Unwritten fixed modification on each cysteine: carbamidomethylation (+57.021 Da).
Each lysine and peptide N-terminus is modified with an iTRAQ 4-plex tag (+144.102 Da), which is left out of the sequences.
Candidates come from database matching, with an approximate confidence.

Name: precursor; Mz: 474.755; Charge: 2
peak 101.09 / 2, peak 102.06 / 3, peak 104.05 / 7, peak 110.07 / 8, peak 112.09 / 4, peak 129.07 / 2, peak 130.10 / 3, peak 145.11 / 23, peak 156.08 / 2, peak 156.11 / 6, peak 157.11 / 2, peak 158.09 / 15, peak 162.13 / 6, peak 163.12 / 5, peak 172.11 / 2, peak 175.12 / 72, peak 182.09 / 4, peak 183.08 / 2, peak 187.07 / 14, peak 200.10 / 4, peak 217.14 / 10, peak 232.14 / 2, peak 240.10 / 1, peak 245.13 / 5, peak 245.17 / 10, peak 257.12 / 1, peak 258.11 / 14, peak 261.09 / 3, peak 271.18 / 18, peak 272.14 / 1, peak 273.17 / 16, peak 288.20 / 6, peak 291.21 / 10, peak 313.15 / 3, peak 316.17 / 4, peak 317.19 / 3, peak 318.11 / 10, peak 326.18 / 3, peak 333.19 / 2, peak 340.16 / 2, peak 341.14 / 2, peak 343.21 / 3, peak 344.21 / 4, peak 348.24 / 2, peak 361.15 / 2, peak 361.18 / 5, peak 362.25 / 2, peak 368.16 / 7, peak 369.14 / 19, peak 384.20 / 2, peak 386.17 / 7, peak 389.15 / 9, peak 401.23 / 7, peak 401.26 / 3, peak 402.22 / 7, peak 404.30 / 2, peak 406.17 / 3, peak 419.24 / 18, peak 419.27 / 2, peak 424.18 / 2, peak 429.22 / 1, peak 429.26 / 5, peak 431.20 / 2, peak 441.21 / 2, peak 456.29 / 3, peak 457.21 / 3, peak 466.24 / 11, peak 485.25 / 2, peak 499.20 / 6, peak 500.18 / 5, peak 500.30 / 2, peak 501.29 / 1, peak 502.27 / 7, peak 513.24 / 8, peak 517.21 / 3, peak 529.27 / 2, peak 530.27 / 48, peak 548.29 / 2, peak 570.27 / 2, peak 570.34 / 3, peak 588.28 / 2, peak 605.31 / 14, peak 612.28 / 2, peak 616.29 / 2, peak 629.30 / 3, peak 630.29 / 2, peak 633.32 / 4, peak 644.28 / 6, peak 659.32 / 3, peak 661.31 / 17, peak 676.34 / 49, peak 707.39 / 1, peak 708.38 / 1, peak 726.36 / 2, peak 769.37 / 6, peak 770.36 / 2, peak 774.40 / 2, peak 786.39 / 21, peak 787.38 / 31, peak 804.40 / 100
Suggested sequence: QAGEMIR
Confidence in the match: 0.99
Alternative assignments: none found
Chemical formula: C36[13C]3H69N12[15N]O12S
Monoisotopic mass: 947.4980 Da
Bond coverage: 6 of 6
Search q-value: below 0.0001
From protein: Inositol monophosphatase 1 (Impa1, O55023)
Residues: 18-24
Organism: Mus musculus
Neutral mass: 947.495 Da
Residues the ladder does not order: none
Peak labels: y(1) = 175.12; y(6) = 676.34; b(4) = 530.27; intact tag = 145.11; y(3) = 419.24; y(2)-NH3 = 271.18; b(5) = 661.31; b(1) = 273.17; y(1)-NH3 = 158.09; internal-AGE = 258.11; y(5) = 605.31; internal-GE = 187.07; precursor-NH3^2 = 466.24; internal-GEM = 318.11; internal-MI-CO = 217.14; a(1) = 245.17; internal-AGEM = 389.15; b(4)-NH3 = 513.24; y(3)-NH3 = 402.22; a(4) = 502.27; b(3) = 401.23; immonium M = 104.05; y(2) = 288.20; b(5)-NH3 = 644.28; internal-MI = 245.13; a(5) = 633.32; immonium R-NH3 = 112.09; b(2) = 344.21; immonium E = 102.06; internal-EM = 261.09; y(6)-NH3 = 659.32; y(4) = 548.29; y(1)-H2O = 157.11; y(5)-NH3 = 588.28; internal-AG = 129.07; internal-GEMI = 431.20; b(3)-NH3 = 384.20; b(6) = 774.40; internal-AGE-H2O = 240.10

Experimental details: Sample species: Mus musculus. Recorded for this sample: material: sperm; itraq mix: Cmtm4 knockout and wild type. Digestion protease: trypsin. The data come from Q Exactive.